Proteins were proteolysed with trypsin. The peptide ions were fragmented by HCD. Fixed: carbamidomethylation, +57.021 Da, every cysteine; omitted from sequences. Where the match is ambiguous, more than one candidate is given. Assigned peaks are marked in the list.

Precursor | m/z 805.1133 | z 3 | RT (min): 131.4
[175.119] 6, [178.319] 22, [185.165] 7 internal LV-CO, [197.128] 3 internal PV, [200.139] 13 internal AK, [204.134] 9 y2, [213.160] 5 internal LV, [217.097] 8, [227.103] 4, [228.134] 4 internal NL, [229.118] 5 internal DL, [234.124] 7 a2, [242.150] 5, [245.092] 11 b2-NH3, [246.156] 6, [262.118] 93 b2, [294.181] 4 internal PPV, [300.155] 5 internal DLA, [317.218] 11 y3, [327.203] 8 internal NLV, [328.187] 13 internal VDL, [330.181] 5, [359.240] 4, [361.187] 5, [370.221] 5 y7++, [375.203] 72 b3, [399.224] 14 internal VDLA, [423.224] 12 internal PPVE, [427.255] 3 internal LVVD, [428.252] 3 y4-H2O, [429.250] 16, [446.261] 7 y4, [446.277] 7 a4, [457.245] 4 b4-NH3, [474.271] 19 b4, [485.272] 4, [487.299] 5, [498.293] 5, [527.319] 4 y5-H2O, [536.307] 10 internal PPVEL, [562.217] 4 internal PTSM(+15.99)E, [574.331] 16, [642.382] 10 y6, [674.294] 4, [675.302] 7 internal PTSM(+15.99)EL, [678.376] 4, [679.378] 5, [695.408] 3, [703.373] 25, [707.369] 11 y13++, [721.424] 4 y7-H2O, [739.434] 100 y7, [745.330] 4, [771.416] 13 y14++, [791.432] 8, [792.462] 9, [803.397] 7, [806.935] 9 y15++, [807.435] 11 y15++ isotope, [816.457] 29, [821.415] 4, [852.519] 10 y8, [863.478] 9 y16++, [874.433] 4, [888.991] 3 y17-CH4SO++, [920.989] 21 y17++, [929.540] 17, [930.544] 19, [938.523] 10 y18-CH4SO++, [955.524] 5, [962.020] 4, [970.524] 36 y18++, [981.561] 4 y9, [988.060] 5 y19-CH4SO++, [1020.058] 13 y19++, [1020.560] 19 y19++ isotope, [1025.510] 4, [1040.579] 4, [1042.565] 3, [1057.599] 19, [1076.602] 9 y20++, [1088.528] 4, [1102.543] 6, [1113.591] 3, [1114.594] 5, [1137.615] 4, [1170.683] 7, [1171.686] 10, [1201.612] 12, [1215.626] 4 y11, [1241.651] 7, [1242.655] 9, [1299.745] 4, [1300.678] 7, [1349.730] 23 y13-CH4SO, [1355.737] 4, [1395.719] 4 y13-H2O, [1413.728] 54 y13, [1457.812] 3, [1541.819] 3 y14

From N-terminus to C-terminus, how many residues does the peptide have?
22 amino acid residues.

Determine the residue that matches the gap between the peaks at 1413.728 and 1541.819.
The two peaks differ by 128.091; this matches lysine (K), residue mass 128.095.

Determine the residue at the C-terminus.
Lysine, K.

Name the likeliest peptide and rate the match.
FNLVVDLAKPTSM(+15.99)ELPPVELGK, probable

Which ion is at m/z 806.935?
Assignment for m/z 806.935: y15++, i.e. the last 15 residues (AKPTSMELPPVELGK), charge 2+.

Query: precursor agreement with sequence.
Taking 805.1064 as the calculated m/z, the error equals +8.5 ppm.

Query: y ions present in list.
y2, y3, y4, y6, y7, y8, y9, y11, y13, y14, y15, y16, y17, y18, y19 and y20.

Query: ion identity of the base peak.
The peak at m/z 739.434 comes from y7, that is, the last 7 residues (PPVELGK), charge 1+.